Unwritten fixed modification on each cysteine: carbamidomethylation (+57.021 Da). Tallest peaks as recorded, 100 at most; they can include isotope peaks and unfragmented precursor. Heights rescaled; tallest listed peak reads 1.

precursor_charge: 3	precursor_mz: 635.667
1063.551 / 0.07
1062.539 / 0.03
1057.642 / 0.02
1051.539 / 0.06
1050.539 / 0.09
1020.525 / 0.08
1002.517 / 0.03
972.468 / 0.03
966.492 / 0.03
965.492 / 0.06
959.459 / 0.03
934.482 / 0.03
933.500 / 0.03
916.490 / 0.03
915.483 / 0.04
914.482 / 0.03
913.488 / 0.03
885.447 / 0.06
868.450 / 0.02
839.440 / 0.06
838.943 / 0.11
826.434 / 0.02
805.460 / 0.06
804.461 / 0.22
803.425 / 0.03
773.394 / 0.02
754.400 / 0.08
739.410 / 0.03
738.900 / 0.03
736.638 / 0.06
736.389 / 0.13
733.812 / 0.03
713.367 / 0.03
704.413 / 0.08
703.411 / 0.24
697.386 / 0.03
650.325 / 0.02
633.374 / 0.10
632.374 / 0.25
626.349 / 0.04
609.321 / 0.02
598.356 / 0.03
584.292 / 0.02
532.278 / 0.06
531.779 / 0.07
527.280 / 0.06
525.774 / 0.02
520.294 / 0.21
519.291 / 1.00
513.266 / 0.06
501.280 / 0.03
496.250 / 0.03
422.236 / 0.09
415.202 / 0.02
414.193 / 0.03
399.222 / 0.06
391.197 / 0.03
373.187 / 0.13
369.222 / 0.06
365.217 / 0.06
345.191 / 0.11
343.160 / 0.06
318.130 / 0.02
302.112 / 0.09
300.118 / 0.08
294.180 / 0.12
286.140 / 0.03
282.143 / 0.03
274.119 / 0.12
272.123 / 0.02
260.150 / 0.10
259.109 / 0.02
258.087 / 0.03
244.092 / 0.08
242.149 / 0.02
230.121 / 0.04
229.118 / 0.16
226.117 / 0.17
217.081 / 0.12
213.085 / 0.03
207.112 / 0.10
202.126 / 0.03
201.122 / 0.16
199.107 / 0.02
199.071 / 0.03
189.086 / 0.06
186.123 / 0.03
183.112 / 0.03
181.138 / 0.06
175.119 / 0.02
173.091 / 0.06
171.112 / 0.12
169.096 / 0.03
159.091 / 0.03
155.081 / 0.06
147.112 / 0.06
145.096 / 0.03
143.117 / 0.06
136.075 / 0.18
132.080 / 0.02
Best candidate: IGLDQVAGMSETALPGAFK [0.99]
Theoretical neutral mass: 1903.9713 Da
Explained intensity: 67%
Backbone bonds with an ion: 16 of 18
Taxon: Homo sapiens
Precursor neutral mass: 1903.979 Da
Residues whose order the peaks leave open: I1-G2, L3-D4
Peaks accounted for: a2 at 143.117; int TA-CO at 145.096; y1 at 147.112; int PG at 155.081; b2 at 171.112; int TA at 173.091; y3²⁺ at 183.112; int SE-CO at 189.086; int SE-H2O at 199.071; int LD-CO at 201.122; int LD-CO isotope at 202.126; int SE at 217.081; int PGA at 226.117; int LD at 229.118; int LD isotope at 230.121; int DQ at 244.092; y5²⁺ at 260.150; int GLD at 286.140; y2 at 294.180; int SET-H2O at 300.118; int SET at 318.130; int DQV at 343.160; y3 at 365.217; int PGAF at 373.187; b4 at 399.222; int GLDQ at 414.193; y4 at 422.236; y5 at 519.291; y5 isotope at 520.294; b5 at 527.280; a6 at 598.356; b6-NH3 at 609.321; b6 at 626.349; y6 at 632.374; y6 isotope at 633.374; b7 at 697.386; y7 at 703.411; y7 isotope at 704.413; b8-H2O at 736.389; b8 at 754.400; y8 at 804.461; y8 isotope at 805.460; b9 at 885.447; y9-H2O at 915.483; y9-H2O isotope at 916.490; y9 at 933.500; y10-H2O at 1002.517; y10 at 1020.525

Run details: Taxon: Homo sapiens. Sample conditions: strain: HCA2-hTert; material: primary fibroblasts; genotype: wild type; treatment: heavy SILAC labeling (13C6 Arg, 13C6 Lys); time: 4 days of labeling; medium: SILAC MEM with 15% dialyzed FBS; setting: confluent quiescent culture; fraction: 6. Fragmentation was done with HCD.